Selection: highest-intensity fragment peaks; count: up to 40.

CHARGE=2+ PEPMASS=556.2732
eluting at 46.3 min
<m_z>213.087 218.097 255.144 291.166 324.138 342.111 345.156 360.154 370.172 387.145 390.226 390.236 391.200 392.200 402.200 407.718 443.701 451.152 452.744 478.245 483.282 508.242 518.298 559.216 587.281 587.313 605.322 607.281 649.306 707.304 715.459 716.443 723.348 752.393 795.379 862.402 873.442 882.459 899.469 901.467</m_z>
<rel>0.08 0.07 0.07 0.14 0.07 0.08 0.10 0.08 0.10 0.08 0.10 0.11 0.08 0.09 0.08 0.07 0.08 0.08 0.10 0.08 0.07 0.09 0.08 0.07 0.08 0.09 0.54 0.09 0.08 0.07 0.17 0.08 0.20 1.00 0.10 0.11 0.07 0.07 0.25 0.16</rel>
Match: DPFFSQVGSK (prob. 99%)
Chemical formula: C51H74N12O16; Calculated mass: 1110.5346 Da; Precursor error: -2.5 ppm; Share of listed intensity explained: 46%; Bonds covered: 6 of 9; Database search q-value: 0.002; Order not shown by the fragments: D1-P2, G8-K10
Annotated peaks:
y_3: 291.166
y_4: 390.236
y_5: 518.298
y_6: 605.322
y_7: 752.393
y_8: 899.469
b_2: 213.087
b_3: 360.154
y_6-H2O: 587.313

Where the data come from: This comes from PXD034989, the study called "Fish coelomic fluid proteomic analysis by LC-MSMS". Digestion: trypsin. Spectra were acquired on timsTOF Pro.